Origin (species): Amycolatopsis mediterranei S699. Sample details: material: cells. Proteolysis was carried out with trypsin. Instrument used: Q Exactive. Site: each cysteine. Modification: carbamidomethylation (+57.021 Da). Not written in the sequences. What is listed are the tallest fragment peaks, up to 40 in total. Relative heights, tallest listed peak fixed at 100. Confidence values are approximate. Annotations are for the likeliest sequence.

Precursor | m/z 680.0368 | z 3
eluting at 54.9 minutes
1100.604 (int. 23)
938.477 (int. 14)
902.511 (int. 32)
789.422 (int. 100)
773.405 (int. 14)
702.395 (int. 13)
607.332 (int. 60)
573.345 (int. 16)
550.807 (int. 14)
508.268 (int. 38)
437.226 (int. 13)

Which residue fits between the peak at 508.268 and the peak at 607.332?
The interval measures 99.064 and matches valine (V), residue mass 99.068.

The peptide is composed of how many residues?
It contains 17 residues.

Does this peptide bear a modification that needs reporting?
No.

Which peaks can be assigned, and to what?
437.226 b3
508.268 b4
550.807 y9^2
573.345 y4
607.332 b5
702.395 y5
773.405 b7-18
789.422 y6
902.511 y7
938.477 b8
1100.604 y9

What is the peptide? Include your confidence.
LWHAVPSFPTISEVWLR
Confidence: very strong

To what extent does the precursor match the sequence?
Calc. m/z 680.0351, error +2.4 ppm.

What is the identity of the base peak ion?
m/z 789.422 represents y6, namely the last 6 residues (SEVWLR), charge 1+.

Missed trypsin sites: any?
None were missed.